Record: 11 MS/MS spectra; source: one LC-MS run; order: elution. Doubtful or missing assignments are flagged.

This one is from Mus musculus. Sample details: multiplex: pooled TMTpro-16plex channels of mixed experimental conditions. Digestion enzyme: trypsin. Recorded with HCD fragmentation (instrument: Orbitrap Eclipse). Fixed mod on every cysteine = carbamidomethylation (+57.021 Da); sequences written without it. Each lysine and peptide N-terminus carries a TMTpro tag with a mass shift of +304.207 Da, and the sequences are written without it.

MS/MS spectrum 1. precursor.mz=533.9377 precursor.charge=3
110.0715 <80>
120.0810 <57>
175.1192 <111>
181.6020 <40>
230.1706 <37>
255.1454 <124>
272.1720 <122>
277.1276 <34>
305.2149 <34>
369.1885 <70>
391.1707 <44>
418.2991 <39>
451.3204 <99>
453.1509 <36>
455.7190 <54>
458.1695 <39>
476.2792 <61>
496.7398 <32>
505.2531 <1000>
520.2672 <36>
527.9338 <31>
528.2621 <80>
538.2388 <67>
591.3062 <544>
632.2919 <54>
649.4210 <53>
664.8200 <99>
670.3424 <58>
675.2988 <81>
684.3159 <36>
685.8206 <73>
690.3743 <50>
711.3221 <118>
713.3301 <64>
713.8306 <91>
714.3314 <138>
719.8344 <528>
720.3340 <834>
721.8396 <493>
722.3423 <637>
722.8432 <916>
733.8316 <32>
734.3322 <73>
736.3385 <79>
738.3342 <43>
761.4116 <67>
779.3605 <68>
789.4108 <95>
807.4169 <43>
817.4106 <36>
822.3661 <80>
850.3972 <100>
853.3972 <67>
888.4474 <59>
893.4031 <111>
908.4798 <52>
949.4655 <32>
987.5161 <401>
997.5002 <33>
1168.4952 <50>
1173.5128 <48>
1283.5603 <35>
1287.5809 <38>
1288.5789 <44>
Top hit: unknown

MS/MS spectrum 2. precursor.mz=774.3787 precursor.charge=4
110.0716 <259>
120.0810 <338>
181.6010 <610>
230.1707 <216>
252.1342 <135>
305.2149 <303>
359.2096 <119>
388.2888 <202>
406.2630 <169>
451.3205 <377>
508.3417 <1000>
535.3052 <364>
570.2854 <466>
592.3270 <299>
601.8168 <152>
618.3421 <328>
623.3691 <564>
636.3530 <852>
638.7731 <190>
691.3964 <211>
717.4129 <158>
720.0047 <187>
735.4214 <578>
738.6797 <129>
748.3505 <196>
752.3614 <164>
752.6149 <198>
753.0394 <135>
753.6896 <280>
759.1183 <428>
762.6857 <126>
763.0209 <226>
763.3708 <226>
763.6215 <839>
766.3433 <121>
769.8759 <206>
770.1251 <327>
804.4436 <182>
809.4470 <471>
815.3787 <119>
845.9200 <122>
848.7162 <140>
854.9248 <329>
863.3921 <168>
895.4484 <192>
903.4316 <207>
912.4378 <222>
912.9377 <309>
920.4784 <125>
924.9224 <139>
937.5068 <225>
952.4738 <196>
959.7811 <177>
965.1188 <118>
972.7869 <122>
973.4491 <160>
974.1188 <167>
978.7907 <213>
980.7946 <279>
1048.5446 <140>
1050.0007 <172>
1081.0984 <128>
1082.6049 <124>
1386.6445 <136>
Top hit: unassigned

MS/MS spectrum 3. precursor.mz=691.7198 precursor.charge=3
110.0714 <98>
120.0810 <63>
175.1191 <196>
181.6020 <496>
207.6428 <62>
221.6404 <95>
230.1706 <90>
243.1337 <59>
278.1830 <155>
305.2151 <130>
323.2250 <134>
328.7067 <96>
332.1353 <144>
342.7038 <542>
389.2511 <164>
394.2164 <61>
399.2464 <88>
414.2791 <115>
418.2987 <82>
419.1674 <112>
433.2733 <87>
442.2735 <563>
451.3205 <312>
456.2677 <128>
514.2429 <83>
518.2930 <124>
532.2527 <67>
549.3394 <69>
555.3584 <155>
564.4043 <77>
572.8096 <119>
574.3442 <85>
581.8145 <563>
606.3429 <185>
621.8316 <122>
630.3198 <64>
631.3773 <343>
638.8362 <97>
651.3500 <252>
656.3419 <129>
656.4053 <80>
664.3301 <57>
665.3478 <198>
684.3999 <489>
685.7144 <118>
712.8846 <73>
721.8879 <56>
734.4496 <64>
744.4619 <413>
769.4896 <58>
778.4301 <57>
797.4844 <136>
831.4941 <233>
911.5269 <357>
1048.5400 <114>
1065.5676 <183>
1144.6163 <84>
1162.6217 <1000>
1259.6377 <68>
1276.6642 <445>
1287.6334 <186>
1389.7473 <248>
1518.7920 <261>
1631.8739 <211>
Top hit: HLEINPD(-h2o)HSIIETLR
Probability correct: 90%
Fragment ions: 110.0714 immonium H, 175.1191 y1, 221.6404 b1(2+), 243.1337 internal LE, 278.1830 b2(2+), 305.2151 tag ion, 332.1353 internal PD(-h2o)H, 342.7038 b3(2+), 389.2511 y3, 399.2464 b4(2+), 414.2791 a1, 419.1674 internal PD(-h2o)HS, 442.2735 b1, 456.2677 b5(2+), 518.2930 y4, 532.2527 internal PD(-h2o)HSI, 555.3584 b2, 572.8096 y10-18(2+), 581.8145 y10(2+), 621.8316 b8(2+), 630.3198 y11-17(2+), 631.3773 y5, 638.8362 y11(2+), 656.3419 b9-18(2+), 656.4053 a3, 665.3478 b9(2+), 684.3999 b3, 685.7144 precursor-18(3+), 712.8846 b10-18(2+), 721.8879 b10(2+), 744.4619 y6, 769.4896 a4, 778.4301 b11(2+), 797.4844 b4, 831.4941 y7, 911.5269 b5, 1048.5400 y9-17, 1065.5676 y9, 1144.6163 y10-18, 1162.6217 y10, 1259.6377 y11-17, 1276.6642 y11, 1389.7473 y12, 1518.7920 y13, 1631.8739 y14

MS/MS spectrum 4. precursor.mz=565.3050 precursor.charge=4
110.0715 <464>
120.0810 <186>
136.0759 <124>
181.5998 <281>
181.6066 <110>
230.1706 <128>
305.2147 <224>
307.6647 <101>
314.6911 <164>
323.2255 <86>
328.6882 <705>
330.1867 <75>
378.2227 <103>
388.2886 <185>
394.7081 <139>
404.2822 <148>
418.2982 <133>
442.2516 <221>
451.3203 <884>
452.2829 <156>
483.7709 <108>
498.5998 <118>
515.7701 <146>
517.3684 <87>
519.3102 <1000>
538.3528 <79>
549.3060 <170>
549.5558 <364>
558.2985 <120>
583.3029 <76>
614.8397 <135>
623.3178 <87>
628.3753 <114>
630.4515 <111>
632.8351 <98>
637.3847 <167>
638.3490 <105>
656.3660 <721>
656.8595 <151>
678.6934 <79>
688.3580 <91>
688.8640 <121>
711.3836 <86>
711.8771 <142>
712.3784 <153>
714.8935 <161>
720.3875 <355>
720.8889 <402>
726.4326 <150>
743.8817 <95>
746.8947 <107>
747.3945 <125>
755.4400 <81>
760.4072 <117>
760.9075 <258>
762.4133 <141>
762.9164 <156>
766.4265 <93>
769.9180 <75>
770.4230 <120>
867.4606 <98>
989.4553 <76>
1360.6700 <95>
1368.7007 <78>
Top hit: VDHVQM(ox)IVLDEADK, carrying a sodium ion in place of a proton (+21.982 Da) at an undetermined site
Probability correct: 90%
Fragment ions: 110.0715 immonium H, 305.2147 tag ion, 328.6882 b3(2+), 378.2227 b4(2+), 404.2822 b1, 442.2516 b5(2+), 451.3203 y1, 515.7701 b6(2+), 519.3102 b2, 549.3060 precursor-64(4+), 549.5558 precursor-64(4+) 13C, 558.2985 y7(2+), 614.8397 y8(2+), 628.3753 a3, 637.3847 y3, 656.3660 b3, 688.3580 y9(2+), 688.8640 y9(2+) 13C, 746.8947 b10(2+), 747.3945 b10(2+) 13C, 755.4400 b4, 766.4265 y4

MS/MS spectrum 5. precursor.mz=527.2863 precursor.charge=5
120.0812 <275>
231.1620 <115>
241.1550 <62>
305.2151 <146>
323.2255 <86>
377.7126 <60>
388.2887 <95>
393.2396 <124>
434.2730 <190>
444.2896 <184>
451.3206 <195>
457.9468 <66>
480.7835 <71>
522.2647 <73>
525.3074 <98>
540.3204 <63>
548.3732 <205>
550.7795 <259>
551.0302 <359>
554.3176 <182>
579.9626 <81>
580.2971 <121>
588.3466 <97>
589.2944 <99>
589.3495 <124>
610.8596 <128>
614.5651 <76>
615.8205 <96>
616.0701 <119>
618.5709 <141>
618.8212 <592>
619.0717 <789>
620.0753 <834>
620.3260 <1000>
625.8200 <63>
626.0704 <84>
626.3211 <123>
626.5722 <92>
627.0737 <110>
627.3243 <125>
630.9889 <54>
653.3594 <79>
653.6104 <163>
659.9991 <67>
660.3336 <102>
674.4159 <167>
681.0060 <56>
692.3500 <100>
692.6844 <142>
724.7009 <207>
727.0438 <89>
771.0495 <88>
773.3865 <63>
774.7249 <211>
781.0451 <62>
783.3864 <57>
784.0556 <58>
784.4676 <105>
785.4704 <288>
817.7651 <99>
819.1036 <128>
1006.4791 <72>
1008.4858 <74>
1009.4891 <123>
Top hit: RPPSAFFLFCSEYRPK and a sodium ion in place of a proton (+21.982 Da), position not fixed by the fragments
Probability correct: 90%
Fragment ions: 120.0812 immonium F, 231.1620 b1(2+), 305.2151 tag ion, 434.2730 y4(2+), 451.3206 y1, 480.7835 b6(2+), 548.3732 y2, 554.3176 b7(2+), 610.8596 b8(2+), 630.9889 y12(3+), 659.9991 y13(3+), 660.3336 y13(3+) 13C, 692.3500 y14(3+), 692.6844 y14(3+) 13C, 724.7009 y15(3+)

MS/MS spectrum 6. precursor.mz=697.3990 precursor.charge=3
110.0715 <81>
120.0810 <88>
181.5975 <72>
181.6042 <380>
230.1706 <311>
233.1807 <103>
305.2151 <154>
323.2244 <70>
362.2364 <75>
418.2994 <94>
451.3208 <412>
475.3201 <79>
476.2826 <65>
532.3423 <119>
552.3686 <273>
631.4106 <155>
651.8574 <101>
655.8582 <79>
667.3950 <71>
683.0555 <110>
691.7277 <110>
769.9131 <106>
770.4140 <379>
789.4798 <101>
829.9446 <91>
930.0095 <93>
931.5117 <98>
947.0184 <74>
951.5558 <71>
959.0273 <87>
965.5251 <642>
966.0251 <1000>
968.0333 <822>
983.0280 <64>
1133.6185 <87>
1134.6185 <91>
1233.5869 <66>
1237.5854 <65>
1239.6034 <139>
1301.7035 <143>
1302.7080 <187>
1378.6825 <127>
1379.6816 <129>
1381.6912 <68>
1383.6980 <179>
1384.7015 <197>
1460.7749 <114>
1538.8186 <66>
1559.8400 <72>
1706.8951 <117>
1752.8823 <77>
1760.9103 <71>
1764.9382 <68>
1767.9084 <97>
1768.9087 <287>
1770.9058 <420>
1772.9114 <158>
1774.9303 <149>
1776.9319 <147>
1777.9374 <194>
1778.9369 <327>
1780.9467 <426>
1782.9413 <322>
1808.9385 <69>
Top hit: GGLVGTPAPFSIDTK + a sodium ion in place of a proton (+21.982 Da) (site open)
Probability correct: 40%
Fragment ions: 120.0810 immonium F, 305.2151 tag ion, 362.2364 b1, 451.3208 y1, 532.3423 b3, 552.3686 y2, 631.4106 b4, 691.7277 precursor-17(3+), 789.4798 b6, 1133.6185 y7, 1134.6185 y7 13C, 1301.7035 y9, 1302.7080 y9 13C, 1538.8186 b13

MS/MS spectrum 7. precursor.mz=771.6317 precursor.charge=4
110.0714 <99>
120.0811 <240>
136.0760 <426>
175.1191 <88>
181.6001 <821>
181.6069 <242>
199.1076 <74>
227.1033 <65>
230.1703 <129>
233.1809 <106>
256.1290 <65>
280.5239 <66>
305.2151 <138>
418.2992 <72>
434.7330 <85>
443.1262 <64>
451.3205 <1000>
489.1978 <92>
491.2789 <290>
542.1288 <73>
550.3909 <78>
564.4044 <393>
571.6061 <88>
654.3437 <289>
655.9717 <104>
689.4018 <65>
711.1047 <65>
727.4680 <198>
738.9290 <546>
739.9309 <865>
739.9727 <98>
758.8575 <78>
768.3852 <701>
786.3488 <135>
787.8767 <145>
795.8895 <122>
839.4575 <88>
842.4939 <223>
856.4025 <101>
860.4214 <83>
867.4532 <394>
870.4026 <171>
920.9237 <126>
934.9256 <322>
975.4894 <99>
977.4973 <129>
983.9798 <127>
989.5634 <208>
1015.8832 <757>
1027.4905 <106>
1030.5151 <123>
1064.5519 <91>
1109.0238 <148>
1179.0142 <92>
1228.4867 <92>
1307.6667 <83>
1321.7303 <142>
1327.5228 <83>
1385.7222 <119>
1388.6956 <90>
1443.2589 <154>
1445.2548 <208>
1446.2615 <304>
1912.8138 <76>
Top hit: GEYNVYSTFQSHEPEFDYLK, carrying a sodium ion in place of a proton (+21.982 Da) at an undetermined site
Probability correct: 90%
Fragment ions: 110.0714 immonium H, 120.0811 immonium F, 136.0760 immonium Y, 199.1076 internal PE-28, 227.1033 internal PE, 305.2151 tag ion, 451.3205 y1, 489.1978 internal PEFD, 491.2789 b2, 564.4044 y2, 654.3437 b3, 727.4680 y3, 768.3852 b4, 795.8895 y10(2+), 839.4575 a5, 842.4939 y4, 867.4532 b5, 934.9256 b13(2+), 983.9798 y13(2+), 989.5634 y5, 1027.4905 y14(2+), 1030.5151 b6, 1109.0238 y15(2+), 1179.0142 b17(2+)

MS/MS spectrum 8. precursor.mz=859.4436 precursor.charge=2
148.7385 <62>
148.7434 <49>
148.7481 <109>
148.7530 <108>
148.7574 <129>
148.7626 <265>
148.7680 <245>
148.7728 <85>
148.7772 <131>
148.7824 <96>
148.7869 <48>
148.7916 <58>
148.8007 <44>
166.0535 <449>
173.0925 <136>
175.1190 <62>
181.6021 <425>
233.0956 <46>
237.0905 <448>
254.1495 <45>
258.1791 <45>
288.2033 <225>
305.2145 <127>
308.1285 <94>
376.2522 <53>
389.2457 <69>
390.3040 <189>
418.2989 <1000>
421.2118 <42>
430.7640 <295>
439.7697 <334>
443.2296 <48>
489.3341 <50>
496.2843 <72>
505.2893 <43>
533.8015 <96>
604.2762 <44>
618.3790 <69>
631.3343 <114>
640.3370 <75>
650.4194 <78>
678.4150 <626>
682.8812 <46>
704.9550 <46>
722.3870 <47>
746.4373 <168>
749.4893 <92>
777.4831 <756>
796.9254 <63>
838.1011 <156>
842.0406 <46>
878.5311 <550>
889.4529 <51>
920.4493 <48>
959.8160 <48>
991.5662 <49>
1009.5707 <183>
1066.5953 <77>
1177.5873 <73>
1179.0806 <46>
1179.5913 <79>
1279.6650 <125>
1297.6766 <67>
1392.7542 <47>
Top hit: LPYVTMGSGSLAAM(ox)
Probability correct: 99%
Fragment ions: 166.0535 y1, 173.0925 y2-64, 233.0956 internal TM, 237.0905 y2, 305.2145 tag ion, 308.1285 y3, 390.3040 a1, 418.2989 b1, 421.2118 y4, 650.4194 a3, 678.4150 b3, 749.4893 a4, 777.4831 b4, 878.5311 b5, 991.5662 b6-18, 1009.5707 b6, 1066.5953 b7, 1279.6650 b10-18, 1297.6766 b10, 1392.7542 b11-18

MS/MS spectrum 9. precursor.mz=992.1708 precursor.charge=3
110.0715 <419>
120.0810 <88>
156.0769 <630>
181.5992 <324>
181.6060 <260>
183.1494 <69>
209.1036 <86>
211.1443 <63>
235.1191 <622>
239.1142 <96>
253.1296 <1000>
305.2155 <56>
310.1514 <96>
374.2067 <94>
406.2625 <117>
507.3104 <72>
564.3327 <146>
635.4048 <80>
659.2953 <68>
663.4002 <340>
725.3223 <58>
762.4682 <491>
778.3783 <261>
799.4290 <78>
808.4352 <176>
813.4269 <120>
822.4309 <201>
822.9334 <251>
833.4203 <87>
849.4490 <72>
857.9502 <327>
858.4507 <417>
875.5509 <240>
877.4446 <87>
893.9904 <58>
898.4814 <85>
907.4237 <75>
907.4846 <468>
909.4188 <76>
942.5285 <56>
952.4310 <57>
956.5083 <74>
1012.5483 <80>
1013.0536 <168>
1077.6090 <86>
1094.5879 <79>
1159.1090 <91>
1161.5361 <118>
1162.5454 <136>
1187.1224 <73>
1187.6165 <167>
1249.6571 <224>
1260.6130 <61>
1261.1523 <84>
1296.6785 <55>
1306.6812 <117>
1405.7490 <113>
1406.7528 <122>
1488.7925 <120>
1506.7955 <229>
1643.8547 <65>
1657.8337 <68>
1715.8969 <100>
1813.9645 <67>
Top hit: TTGVVLDSGDGVTHAVPIYEGFAMPH
Probability correct: 99%
Fragment ions: 110.0715 immonium H, 120.0810 immonium F, 156.0769 y1, 183.1494 internal PI-28, 209.1036 internal HA, 211.1443 internal PI, 235.1191 y2-18, 239.1142 internal TH, 253.1296 y2, 305.2155 tag ion, 310.1514 internal THA, 374.2067 internal PIY, 406.2625 b1, 507.3104 b2, 564.3327 b3, 635.4048 a4, 659.2953 y6, 663.4002 b4, 762.4682 b5, 813.4269 b14-18(2+), 822.4309 b14(2+), 822.9334 b14(2+) 13C, 857.9502 b15(2+), 858.4507 b15(2+) 13C, 875.5509 b6, 898.4814 b16-18(2+), 907.4846 b16(2+), 1012.5483 b18(2+), 1013.0536 b18(2+) 13C, 1077.6090 b8, 1161.5361 y10, 1162.5454 y10 13C, 1187.1224 b21(2+), 1187.6165 b21(2+) 13C, 1249.6571 b10, 1260.6130 y11, 1306.6812 b11, 1405.7490 b12, 1406.7528 b12 13C, 1488.7925 b13-18, 1506.7955 b13, 1643.8547 b14, 1813.9645 b16

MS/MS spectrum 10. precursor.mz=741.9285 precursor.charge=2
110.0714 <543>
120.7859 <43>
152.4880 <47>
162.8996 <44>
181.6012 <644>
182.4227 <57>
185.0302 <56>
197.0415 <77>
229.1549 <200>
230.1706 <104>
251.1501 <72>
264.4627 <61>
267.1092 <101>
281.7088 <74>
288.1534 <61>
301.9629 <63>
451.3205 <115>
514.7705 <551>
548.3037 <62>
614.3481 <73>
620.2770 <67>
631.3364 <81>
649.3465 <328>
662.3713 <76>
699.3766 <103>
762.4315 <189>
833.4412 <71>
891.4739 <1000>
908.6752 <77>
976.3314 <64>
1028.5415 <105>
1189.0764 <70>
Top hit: ENTIEHLLPL
Probability correct: 99%
Fragment ions: 110.0714 immonium H, 229.1549 y2, 251.1501 internal HL, 267.1092 internal EH, 514.7705 b6(2+), 548.3037 b2, 631.3364 b3-18, 649.3465 b3, 762.4315 b4, 891.4739 b5, 1028.5415 b6

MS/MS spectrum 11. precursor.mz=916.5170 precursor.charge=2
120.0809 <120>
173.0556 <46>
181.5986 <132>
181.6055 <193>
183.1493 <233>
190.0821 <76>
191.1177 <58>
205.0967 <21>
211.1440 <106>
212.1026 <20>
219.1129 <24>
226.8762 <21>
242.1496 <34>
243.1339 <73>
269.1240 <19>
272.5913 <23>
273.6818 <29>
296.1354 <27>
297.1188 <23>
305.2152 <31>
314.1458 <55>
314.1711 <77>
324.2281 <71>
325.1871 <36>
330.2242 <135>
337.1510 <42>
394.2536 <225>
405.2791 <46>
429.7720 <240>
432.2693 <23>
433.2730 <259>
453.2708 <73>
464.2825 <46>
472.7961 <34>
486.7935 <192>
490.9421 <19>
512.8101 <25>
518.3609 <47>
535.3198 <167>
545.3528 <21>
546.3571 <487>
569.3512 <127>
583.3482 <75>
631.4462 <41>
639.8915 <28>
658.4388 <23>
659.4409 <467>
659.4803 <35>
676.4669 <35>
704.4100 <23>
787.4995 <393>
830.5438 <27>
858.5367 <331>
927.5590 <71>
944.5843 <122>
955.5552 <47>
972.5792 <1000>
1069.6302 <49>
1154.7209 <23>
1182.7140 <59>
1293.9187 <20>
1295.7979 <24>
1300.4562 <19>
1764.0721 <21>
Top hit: QLLQANPILEAFGN
Probability correct: 85%
Competing matches: QIIQANPLLEAFGN (15%)
Leucine and isoleucine cannot be told apart here.
Fragment ions, assuming the first: 120.0809 immonium F, 173.0556 y2-17, 183.1493 internal PI-28, 190.0821 y2, 191.1177 internal AF-28, 205.0967 internal FG, 211.1440 internal PI, 212.1026 internal NP, 219.1129 internal AF, 242.1496 internal LQ, 243.1339 internal LE, 305.2152 tag ion, 314.1458 internal QAN, 314.1711 internal LEA, 324.2281 internal PIL, 325.1871 internal NPI, 337.1510 y3, 405.2791 a1, 433.2730 b1, 453.2708 internal PILE, 518.3609 a2, 546.3571 b2, 631.4462 a3, 659.4409 b3, 787.4995 b4, 830.5438 a5, 858.5367 b5, 944.5843 a6, 955.5552 b6-17, 972.5792 b6, 1069.6302 b7, 1154.7209 a8, 1182.7140 b8, 1295.7979 b9